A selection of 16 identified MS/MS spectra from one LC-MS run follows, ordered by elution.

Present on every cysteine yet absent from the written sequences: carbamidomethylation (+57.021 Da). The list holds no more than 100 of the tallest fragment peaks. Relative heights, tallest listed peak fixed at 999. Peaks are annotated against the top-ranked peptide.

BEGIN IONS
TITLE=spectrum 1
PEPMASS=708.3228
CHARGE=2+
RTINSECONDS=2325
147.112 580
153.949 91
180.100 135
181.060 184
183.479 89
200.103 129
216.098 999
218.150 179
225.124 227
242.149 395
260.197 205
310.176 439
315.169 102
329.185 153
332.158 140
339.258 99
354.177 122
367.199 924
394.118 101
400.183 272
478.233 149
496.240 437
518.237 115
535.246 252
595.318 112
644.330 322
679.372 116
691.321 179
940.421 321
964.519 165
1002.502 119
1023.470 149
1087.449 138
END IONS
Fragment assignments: 147.112: y1 | 218.150: y2 | 940.421: y8 | 1087.449: y9 | 216.098: b2 | 329.185: b3
Best candidate: SQIM[Oxidation]SEDDYIAK
Chance of being right: 90%
Competing matches: none in contention
Modified residues: oxidation on M4
Organism: Cupriavidus metallidurans

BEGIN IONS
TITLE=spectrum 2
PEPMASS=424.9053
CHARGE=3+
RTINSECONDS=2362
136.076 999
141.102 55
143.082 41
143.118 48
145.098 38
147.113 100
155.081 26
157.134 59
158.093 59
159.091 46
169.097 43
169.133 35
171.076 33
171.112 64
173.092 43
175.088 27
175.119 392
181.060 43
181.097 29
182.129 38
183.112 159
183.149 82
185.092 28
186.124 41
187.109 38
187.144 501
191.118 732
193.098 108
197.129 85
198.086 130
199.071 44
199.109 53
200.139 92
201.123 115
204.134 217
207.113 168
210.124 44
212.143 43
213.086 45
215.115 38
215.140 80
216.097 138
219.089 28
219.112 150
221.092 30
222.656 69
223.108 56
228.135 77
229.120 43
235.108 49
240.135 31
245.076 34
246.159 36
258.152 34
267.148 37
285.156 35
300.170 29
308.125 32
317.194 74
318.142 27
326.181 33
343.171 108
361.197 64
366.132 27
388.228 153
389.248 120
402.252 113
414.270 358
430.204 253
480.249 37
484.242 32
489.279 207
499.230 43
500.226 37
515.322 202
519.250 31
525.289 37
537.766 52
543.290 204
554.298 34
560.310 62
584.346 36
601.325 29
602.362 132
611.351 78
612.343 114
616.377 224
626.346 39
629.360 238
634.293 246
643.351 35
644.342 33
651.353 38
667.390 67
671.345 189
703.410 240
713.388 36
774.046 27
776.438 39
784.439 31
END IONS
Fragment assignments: 175.119: y1 | 246.159: y2 | 317.194: y3 | 388.228: y4 | 489.279: y5 | 602.362: y6 | 343.171: b3 | 430.204: b4 | 543.290: b5 | 671.345: b6 | 784.439: b7 | 158.093: y1-NH3 | 300.170: y3-NH3 | 584.346: y6-H2O | 713.388: y7-NH3 | 643.351: a6
Best candidate: RADSLQLTAAAR
Chance of being right: 99%
Competing matches: none in contention
Modified residues: none
Organism: Cupriavidus metallidurans

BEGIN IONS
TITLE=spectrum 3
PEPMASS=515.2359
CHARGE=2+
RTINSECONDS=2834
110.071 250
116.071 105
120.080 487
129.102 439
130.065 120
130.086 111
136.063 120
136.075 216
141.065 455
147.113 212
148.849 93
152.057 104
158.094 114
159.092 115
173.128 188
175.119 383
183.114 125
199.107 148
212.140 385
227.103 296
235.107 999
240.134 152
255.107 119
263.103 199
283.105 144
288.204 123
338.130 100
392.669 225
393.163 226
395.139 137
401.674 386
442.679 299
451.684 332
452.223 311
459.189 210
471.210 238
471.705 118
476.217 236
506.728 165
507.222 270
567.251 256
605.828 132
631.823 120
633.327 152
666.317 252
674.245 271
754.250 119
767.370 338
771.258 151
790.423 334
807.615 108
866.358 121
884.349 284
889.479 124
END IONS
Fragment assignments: 175.119: y1 | 452.223: y3 | 567.251: y4 | 666.317: y5 | 767.370: y6 | 263.103: b2 | 158.094: y1-NH3 | 235.107: a2 | 506.728: prec-NH3(2+) | 120.080: immonium F | 136.075: immonium Y
Best candidate: DFTVDNYR
Chance of being right: 99%
Competing matches: none in contention
Modified residues: none
Organism: Cupriavidus metallidurans

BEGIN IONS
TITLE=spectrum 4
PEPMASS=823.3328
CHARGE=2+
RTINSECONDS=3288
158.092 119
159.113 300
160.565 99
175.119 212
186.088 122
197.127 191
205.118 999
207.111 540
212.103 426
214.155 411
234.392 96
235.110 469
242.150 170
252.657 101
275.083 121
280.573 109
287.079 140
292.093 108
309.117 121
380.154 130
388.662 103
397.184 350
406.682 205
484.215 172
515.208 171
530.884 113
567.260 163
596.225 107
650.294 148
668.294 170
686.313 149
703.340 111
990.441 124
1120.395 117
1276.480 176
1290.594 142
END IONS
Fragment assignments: 205.118: y2 | 212.103: b2 | 397.184: b4 | 484.215: b5 | 686.313: b7 | 309.117: b3-NH3 | 380.154: b4-NH3 | 567.260: b6-H2O | 668.294: b7-H2O | 1276.480: b13-H2O | 275.083: int(GCG)
Best candidate: NPNASTTCGCGSSFSV
Chance of being right: 90%
Competing matches: none in contention
Modified residues: only the fixed ones
Organism: Cupriavidus metallidurans

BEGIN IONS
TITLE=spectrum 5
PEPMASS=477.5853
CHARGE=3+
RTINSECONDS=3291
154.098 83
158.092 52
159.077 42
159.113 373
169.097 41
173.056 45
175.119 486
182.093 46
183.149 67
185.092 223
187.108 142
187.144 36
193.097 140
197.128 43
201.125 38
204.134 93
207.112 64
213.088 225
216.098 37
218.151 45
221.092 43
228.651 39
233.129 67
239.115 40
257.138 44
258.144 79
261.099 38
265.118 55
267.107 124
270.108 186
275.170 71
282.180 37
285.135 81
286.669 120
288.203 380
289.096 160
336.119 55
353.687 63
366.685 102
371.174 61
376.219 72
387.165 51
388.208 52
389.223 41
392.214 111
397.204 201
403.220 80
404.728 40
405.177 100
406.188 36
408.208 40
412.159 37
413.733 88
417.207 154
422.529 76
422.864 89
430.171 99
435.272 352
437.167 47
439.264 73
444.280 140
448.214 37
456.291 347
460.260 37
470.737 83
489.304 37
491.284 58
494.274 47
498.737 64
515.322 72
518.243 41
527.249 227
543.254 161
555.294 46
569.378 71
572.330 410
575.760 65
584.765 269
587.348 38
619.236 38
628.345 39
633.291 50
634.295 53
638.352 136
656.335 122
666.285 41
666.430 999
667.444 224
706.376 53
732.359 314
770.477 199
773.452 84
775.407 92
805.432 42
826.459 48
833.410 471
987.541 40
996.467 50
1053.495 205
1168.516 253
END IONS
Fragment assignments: 218.151: y2 | 392.214: y4 | 491.284: y5 | 638.352: y6 | 775.407: y7 | 388.208: y7(2+) | 267.107: b2 | 430.171: b3 | 543.254: b4 | 656.335: b5 | 397.204: b6(2+) | 470.737: b7(2+) | 201.125: y2-NH3 | 412.159: b3-H2O | 239.115: a2 | 628.345: a5
Best candidate: HEYIIHFVSSAK
Chance of being right: 90%
Competing matches: none in contention
Modified residues: none
Organism: Cupriavidus metallidurans

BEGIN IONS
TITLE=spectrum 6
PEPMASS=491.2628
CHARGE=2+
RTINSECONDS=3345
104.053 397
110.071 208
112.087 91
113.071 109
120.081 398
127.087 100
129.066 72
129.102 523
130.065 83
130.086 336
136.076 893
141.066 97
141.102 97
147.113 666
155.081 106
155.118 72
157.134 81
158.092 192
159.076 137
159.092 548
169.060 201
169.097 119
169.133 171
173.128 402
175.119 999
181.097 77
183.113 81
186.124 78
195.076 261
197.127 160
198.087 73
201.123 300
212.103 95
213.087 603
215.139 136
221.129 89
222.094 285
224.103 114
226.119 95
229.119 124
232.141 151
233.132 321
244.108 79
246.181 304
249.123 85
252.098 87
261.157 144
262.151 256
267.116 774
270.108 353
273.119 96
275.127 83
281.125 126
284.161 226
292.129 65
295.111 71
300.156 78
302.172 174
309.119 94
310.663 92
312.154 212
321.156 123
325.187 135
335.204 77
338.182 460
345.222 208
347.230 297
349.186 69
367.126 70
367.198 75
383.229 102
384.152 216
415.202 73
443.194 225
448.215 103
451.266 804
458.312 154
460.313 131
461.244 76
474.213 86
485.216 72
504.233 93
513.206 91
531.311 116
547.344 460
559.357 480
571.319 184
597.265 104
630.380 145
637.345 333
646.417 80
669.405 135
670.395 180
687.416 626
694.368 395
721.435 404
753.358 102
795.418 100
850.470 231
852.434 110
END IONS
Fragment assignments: 175.119: y1 | 232.141: y2 | 345.222: y3 | 458.312: y4 | 559.357: y5 | 687.416: y6 | 850.470: y7 | 295.111: b2 | 158.092: y1-NH3 | 669.405: y6-H2O | 670.395: y6-NH3 | 335.204: y6-H2O(2+) | 267.116: a2 | 104.053: immonium M | 112.087: immonium R-NH3 | 136.076: immonium Y
Best candidate: MYQTLLGR
Chance of being right: 99%
Competing matches: none in contention
Modified residues: none
Organism: Cupriavidus metallidurans

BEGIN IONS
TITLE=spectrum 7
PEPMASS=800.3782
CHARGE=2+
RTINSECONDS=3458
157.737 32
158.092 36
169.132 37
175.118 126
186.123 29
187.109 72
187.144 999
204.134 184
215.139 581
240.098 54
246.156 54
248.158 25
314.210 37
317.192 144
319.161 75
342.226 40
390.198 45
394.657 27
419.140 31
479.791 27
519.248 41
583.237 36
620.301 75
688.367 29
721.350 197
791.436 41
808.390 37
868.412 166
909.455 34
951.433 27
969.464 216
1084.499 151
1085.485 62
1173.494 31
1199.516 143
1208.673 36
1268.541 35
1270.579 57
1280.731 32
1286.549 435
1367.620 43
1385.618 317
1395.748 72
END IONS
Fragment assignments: 175.118: y1 | 246.156: y2 | 317.192: y3 | 519.248: y5 | 620.301: y6 | 721.350: y7 | 868.412: y8 | 969.464: y9 | 1084.499: y10 | 1199.516: y11 | 1286.549: y12 | 1385.618: y13 | 215.139: b2 | 314.210: b3 | 158.092: y1-NH3 | 1268.541: y12-H2O | 1367.620: y13-H2O | 187.144: a2 | 187.109: int(VS) | 419.140: int(SDDT)
Best candidate: TIVSDDTFTTSDAAR
Chance of being right: 99%
Competing matches: none in contention
Modified residues: none
Organism: Cupriavidus metallidurans

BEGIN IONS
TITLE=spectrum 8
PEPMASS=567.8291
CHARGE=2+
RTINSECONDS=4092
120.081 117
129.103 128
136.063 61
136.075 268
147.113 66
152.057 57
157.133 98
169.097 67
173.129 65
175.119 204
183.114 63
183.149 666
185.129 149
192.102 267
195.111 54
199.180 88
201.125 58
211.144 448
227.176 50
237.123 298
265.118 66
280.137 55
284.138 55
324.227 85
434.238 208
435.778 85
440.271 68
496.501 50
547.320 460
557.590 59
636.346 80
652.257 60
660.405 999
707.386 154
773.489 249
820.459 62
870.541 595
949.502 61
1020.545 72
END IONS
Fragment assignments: 175.119: y1 | 434.238: y4 | 547.320: y5 | 660.405: y6 | 773.489: y7 | 870.541: y8 | 435.778: y8(2+) | 265.118: b2 | 237.123: a2 | 183.149: int(PI-CO) | 199.180: int(II-CO) | 211.144: int(PI) | 227.176: int(II) | 324.227: int(PII) | 136.075: immonium Y
Best candidate: YTPIIITSAR
Chance of being right: 99%
Competing matches: none in contention
Modified residues: none
Organism: Cupriavidus metallidurans

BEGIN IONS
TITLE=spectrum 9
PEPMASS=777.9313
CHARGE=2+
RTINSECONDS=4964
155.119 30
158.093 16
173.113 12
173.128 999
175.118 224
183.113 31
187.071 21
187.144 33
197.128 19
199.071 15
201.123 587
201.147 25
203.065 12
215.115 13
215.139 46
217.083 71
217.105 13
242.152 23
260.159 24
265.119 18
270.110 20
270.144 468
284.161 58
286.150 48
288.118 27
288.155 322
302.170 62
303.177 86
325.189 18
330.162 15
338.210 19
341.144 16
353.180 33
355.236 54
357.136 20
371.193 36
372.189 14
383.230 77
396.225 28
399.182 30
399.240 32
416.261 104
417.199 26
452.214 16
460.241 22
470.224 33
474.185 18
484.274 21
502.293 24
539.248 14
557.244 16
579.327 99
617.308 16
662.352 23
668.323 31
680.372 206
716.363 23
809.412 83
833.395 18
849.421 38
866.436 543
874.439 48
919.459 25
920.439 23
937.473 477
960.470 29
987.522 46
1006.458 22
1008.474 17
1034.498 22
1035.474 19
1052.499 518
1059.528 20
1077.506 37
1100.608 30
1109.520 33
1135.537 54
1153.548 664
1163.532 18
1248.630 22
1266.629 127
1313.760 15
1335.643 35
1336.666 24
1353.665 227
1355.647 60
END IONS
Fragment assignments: 175.118: y1 | 303.177: y2 | 716.363: y6 | 874.439: y8 | 987.522: y9 | 1100.608: y10 | 158.093: y1-NH3 | 286.150: y2-NH3 | 215.115: a3
Best candidate: GANVLLLGTEQGVQR
Chance of being right: 90%
Competing matches: none in contention
Modified residues: none
Organism: Cupriavidus metallidurans
Probably co-isolated: SLSLTDAGETYLQR [z=2] - 201.123: b2 | 288.155: b3 | 416.261: y3 | 579.327: y4 | 680.372: y5 | 809.412: y6 | 866.436: y7 | 937.473: y8 | 1052.499: y9 | 1153.548: y10 | 1266.629: y11 | 1353.665: y12

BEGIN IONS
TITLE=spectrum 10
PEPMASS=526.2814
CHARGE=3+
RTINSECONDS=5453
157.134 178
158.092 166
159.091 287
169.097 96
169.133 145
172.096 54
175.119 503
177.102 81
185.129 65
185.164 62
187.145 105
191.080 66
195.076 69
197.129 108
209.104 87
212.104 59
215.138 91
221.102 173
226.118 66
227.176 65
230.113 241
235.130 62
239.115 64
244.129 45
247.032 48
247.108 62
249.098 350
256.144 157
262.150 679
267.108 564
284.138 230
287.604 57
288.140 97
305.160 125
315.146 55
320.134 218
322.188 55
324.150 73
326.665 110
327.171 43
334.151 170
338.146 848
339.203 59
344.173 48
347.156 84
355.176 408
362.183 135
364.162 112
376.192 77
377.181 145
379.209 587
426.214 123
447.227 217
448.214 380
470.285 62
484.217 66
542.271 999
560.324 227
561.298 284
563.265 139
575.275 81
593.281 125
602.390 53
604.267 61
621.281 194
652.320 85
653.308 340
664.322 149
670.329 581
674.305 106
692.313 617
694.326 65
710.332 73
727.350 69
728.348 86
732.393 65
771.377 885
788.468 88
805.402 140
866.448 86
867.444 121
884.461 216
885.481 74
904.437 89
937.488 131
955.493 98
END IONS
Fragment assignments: 175.119: y1 | 262.150: y2 | 376.192: y3 | 447.227: y4 | 560.324: y5 | 244.129: b2 | 732.393: b6 | 904.437: b8 | 158.092: y1-NH3 | 226.118: b2-H2O | 339.203: b3-H2O
Best candidate: DKLLFDDGIIANSR
Chance of being right: 90%
Competing matches: none in contention
Modified residues: none
Organism: Cupriavidus metallidurans
Probably co-isolated: EHAPWALTQYGFR [z=3] - 267.108: b2 | 322.188: y2 | 338.146: b3 | 379.209: y3 | 542.271: y4 | 621.281: b5 | 670.329: y5 | 692.313: b6 | 771.377: y6 | 805.402: b7 | 884.461: y7 | 955.493: y8

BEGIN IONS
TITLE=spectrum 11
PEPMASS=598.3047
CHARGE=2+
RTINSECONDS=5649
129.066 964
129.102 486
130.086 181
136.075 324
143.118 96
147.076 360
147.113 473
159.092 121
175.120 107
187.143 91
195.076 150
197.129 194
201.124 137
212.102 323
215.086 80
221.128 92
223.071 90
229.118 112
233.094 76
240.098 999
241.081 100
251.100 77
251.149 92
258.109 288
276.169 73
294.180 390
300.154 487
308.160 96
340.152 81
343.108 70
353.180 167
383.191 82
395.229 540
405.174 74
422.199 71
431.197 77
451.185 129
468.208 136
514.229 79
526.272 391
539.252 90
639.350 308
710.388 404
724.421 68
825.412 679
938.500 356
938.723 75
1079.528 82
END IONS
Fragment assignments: 147.113: y1 | 294.180: y2 | 395.229: y3 | 526.272: y4 | 639.350: y5 | 710.388: y6 | 825.412: y7 | 938.500: y8 | 258.109: b2 | 129.102: y1-H2O | 130.086: y1-NH3 | 276.169: y2-H2O | 240.098: b2-H2O | 241.081: b2-NH3 | 353.180: b3-H2O | 468.208: b4-H2O | 539.252: b5-H2O | 201.124: int(LD-CO) | 215.086: int(MT-H2O) | 229.118: int(LD) | 233.094: int(MT) | 300.154: int(LDA) | 431.197: int(DALM)
Best candidate: EQLDALMTFK
Chance of being right: 99%
Competing matches: none in contention
Modified residues: none
Organism: Cupriavidus metallidurans

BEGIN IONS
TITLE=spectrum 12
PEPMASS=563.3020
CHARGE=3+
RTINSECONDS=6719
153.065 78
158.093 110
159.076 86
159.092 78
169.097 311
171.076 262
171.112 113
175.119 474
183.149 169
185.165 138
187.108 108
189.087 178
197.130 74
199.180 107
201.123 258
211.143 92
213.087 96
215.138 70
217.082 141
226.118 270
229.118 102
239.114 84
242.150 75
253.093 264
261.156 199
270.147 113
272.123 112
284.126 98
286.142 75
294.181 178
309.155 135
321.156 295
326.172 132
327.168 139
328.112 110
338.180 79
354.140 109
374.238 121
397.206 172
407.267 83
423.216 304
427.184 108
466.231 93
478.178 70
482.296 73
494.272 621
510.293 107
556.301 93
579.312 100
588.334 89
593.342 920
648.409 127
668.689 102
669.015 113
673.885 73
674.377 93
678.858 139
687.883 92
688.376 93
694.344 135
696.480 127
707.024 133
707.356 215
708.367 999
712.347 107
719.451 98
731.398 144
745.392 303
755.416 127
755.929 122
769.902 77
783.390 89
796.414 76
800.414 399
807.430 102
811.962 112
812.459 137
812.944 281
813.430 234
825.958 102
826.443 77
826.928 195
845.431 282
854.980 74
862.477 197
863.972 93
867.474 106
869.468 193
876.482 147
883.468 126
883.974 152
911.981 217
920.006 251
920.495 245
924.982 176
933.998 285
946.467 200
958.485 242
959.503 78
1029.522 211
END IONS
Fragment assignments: 294.181: y2 | 407.267: y3 | 648.409: y6 | 719.451: y7 | 211.143: b2 | 326.172: b3 | 397.206: b4 | 510.293: b5 | 712.347: b7 | 959.503: y9-NH3 | 579.312: b6-H2O | 694.344: b7-H2O | 183.149: a2 | 482.296: a5
Best candidate: LPDAISDEQAAAVIFK
Chance of being right: 90%
Competing matches: none in contention
Modified residues: none
Organism: Cupriavidus metallidurans

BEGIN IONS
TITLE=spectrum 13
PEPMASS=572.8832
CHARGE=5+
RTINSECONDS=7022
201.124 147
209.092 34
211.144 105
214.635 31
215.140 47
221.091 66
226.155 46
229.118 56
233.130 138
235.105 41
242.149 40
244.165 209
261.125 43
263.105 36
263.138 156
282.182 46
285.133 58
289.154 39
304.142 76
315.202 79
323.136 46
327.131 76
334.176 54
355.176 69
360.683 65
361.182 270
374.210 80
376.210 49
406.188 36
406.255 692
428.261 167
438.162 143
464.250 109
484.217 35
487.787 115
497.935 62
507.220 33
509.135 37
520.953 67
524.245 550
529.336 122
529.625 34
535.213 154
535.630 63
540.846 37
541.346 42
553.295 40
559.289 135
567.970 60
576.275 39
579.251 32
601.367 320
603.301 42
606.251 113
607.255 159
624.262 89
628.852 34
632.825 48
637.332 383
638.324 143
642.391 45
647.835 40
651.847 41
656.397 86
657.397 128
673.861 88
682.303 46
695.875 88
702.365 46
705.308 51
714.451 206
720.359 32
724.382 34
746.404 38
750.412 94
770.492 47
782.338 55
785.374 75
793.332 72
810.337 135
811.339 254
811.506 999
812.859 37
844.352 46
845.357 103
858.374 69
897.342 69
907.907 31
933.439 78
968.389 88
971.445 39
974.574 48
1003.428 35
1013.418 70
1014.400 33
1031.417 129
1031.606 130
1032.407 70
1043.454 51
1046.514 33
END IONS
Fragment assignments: 244.165: y2 | 315.202: y3 | 529.336: y5 | 285.133: b2 | 304.142: b5(2+) | 720.359: b6 | 360.683: b6(2+) | 858.374: b14(2+) | 907.907: b15(2+) | 1043.454: b18(2+) | 226.155: y2-H2O
Best candidate: HFHANIYSYVAHDCVVGDFVTLAPK
Chance of being right: 90%
Competing matches: none in contention
Modified residues: only the fixed ones
Organism: Cupriavidus metallidurans
Probably co-isolated: AVAFM[Oxidation]MDDALLYGER [z=3] - 242.149: b3 | 361.182: y3 | 524.245: y4 | 637.332: y5 | 750.412: y6 | 897.342: b8 | 968.389: b9

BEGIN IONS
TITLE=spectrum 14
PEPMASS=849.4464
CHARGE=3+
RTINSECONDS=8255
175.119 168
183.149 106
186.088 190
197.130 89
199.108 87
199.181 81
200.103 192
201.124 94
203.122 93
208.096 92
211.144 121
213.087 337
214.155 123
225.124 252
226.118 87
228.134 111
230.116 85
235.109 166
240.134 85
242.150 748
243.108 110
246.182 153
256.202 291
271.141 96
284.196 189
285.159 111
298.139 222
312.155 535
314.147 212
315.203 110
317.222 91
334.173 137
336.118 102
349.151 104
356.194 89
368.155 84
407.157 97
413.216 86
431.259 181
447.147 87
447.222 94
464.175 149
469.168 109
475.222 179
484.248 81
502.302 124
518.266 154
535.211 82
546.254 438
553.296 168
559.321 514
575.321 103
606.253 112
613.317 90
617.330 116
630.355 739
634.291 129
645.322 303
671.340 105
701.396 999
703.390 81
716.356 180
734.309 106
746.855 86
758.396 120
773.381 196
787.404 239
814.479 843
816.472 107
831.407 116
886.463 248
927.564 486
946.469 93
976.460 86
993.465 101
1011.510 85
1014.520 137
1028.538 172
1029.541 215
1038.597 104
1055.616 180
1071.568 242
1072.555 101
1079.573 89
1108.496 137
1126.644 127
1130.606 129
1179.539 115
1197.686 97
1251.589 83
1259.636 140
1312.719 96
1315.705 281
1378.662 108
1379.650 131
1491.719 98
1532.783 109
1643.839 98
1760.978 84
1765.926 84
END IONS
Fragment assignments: 246.182: y2 | 317.222: y3 | 431.259: y4 | 502.302: y5 | 559.321: y6 | 630.355: y7 | 701.396: y8 | 814.479: y9 | 927.564: y10 | 1055.616: y11 | 1126.644: y12 | 1197.686: y13 | 1312.719: y14 | 1532.783: y16 | 242.150: b2 | 553.296: b5 | 716.356: b6 | 787.404: b7 | 886.463: b8 | 1014.520: b9 | 1071.568: b10 | 1491.719: b14 | 1038.597: y11-NH3 | 758.396: y16-NH3(2+) | 1643.839: y17-NH3 | 225.124: b2-NH3 | 214.155: a2 | 186.088: int(QG) | 200.103: int(AQ) | 213.087: int(PD) | 226.118: int(QP) | 228.134: int(VQ) | 235.109: int(YA) | 243.108: int(GAN) | 271.141: int(AAQ) | 312.155: int(PDV) | 314.147: int(AGAN) | 334.173: int(VYA) | 336.118: int(GYD) | 349.151: int(QGY) | 356.194: int(AVQG) | 407.157: int(GYDA) | 464.175: int(QGYD) | 475.222: int(PDVY) | 546.254: int(PDVYA) | 645.322: int(PDVYAV)
Best candidate: LQPDVYAVQGYDAAQLLAAGANAVK
Chance of being right: 99%
Competing matches: none in contention
Modified residues: none
Organism: Cupriavidus metallidurans

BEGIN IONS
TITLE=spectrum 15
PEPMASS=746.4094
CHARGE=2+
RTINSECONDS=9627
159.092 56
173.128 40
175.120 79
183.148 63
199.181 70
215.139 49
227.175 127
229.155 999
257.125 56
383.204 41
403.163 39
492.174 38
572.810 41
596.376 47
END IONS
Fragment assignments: 229.155: y2 | 227.175: b2 | 596.376: b5 | 199.181: a2 | 257.125: int(QQ)
Best candidate: IILQQYFDELPL
Chance of being right: 90%
Competing matches: none in contention
Modified residues: none
Organism: Cupriavidus metallidurans

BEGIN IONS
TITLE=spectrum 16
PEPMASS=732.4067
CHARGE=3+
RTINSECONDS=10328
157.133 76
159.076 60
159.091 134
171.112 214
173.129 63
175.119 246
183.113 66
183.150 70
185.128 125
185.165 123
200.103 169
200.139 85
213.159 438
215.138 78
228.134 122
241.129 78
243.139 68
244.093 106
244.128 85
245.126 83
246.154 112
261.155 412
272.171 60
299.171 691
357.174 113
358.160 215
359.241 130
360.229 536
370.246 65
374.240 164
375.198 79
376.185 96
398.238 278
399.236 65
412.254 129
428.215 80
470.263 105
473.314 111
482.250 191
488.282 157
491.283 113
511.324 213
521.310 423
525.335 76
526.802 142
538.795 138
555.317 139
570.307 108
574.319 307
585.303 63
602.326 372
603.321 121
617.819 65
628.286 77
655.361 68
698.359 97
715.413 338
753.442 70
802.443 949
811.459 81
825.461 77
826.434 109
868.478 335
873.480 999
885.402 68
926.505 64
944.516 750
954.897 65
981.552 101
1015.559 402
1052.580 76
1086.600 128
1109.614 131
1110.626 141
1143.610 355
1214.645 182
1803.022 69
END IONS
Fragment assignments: 175.119: y1 | 246.154: y2 | 359.241: y3 | 488.282: y4 | 602.326: y5 | 715.413: y6 | 802.443: y7 | 873.480: y8 | 944.516: y9 | 1015.559: y10 | 1086.600: y11 | 1143.610: y12 | 1214.645: y13 | 171.112: b2 | 299.171: b3 | 398.238: b4 | 511.324: b5 | 753.442: b7 | 868.478: b8 | 981.552: b9 | 1109.614: b11 | 585.303: y5-NH3 | 926.505: y9-H2O | 655.361: y14-H2O(2+) | 370.246: a4 | 157.133: int(LA-CO) | 159.076: int(AS) | 185.128: int(LA) | 185.165: int(VI-CO) | 200.103: int(AQ) | 200.139: int(QV-CO) | 213.159: int(VI) | 228.134: int(QV) | 244.093: int(NE) | 357.174: int(INE) | 358.160: int(LED) | 412.254: int(AQVI) | 428.215: int(NELA) | 470.263: int(INEL) | 1110.626: b11 13C
Best candidate: VAQVILEDLAGAAAASINELAR
Chance of being right: 99%
Competing matches: none in contention
Modified residues: none
Organism: Cupriavidus metallidurans

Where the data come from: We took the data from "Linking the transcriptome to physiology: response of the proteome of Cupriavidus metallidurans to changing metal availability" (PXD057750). The sample under study is from Cupriavidus metallidurans CH34. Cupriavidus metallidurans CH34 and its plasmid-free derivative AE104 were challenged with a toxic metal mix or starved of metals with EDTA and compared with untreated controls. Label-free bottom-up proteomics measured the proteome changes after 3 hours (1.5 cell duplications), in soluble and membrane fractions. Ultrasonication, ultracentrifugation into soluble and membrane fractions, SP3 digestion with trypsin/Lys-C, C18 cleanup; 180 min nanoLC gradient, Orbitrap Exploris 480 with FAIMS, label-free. Recorded for this sample: medium: Tris-buffered mineral salt medium with sodium gluconate. The proteins underwent trypsin digestion. Instrument: Orbitrap Exploris 480, HCD.